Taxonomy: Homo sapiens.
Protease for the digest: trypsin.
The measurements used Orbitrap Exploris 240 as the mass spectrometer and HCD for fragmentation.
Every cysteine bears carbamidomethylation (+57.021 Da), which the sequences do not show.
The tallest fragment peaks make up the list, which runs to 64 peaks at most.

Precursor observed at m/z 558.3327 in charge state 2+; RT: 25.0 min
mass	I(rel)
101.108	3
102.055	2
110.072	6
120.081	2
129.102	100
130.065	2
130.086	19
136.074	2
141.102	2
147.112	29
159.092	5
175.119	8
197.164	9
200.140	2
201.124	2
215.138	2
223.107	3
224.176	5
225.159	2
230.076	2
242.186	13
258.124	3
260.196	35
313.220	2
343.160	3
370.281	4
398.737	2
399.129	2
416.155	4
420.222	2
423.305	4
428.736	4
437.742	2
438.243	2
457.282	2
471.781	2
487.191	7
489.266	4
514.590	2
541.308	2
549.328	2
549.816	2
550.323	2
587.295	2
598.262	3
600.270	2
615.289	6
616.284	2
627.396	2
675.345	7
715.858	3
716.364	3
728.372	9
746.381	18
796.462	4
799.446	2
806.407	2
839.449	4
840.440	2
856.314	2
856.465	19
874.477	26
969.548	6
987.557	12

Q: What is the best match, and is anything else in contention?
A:
#1 KLKAWNDIK [very high, 99%]

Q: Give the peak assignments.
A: 101.108 a1 | 129.102 y1-18 | 130.086 y1-17 | 147.112 y1 | 159.092 immonium W | 200.140 internal KA | 224.176 b2-18 | 225.159 b2-17 | 230.076 internal ND | 242.186 b2 | 258.124 internal AW | 260.196 y2 | 313.220 internal LKA | 343.160 internal NDI | 370.281 b3 | 416.155 internal WND | 420.222 b7-17^2 | 423.305 b4-18 | 428.736 b7^2 | 437.742 y7^2 | 438.243 y7^2 M+1 | 487.191 internal AWND | 489.266 y4 | 549.328 parent-18^2 | 549.816 parent-17^2 | 627.396 b5 | 675.345 y5 | 728.372 y6-18 | 746.381 y6 | 856.465 b7 | 874.477 y7 | 969.548 b8 | 987.557 y8

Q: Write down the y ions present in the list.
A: y1, y2, y4, y5, y6, y7 and y8.

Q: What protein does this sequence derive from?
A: Large ribosomal subunit protein uL4 (RPL4, P36578), residues 173 to 181.